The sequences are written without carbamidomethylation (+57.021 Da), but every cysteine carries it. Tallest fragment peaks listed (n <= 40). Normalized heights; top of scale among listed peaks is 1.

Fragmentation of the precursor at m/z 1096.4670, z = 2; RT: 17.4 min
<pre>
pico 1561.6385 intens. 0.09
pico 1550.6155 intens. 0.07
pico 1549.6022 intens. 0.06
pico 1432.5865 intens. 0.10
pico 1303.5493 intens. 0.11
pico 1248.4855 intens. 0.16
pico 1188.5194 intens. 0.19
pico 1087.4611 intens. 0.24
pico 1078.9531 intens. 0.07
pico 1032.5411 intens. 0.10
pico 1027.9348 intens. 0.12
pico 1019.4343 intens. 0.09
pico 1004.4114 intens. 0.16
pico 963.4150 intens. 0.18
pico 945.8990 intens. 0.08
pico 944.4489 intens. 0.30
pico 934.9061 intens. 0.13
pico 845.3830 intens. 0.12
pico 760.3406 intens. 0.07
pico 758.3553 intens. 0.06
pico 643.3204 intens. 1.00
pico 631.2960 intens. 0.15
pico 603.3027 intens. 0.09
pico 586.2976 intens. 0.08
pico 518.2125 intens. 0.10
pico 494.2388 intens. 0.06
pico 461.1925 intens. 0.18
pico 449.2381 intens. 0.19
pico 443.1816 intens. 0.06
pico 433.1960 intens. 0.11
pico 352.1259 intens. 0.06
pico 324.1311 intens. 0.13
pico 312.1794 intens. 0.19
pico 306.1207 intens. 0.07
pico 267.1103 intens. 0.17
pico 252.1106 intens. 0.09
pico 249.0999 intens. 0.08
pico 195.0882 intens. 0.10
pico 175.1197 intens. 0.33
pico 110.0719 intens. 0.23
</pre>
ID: HQ(deam)GHGIEEDEDVSDGHHHR (secure)
Modified residues: deamidation on Q2; Chemical formula: C88H126N32O35; Calculated monoisotopic mass: 2190.9063 Da; Mass error: +6.0 ppm; Share of listed intensity explained: 92%; Protein's organism: Homo sapiens; Neutral mass: 2190.919 Da
Explained peaks: 110.0719 imm. H; 175.1197 y1; 195.0882 int GH; 249.0999 b2-H2O; 252.1106 int GHG; 267.1103 b2; 306.1207 b3-H2O; 312.1794 y2; 324.1311 b3; 433.1960 a4; 443.1816 b4-H2O; 449.2381 y3; 461.1925 b4; 518.2125 b5; 586.2976 y4; 603.3027 a6; 631.2960 b6; 643.3204 y5; 758.3553 y6; 760.3406 b7; 845.3830 y7; 934.9061 y16++; 944.4489 y8; 963.4150 y17++; 1004.4114 b9; 1027.9348 y18++; 1087.4611 p-H2O++; 1188.5194 y10; 1248.4855 b11; 1303.5493 y11; 1432.5865 y12; 1549.6022 b14; 1550.6155 b14 iso1; 1561.6385 y13

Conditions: In terms of species, the sample is from Homo sapiens. Sample conditions: clinical group: histologically normal; time: adult; material: heart; extract: basic reversed-phase peptide fractionation; method: basic reversed-phase fractionation, LTQ Orbitrap Velos; fraction: 24. The proteins underwent trypsin digestion. Fragmentation type: HCD.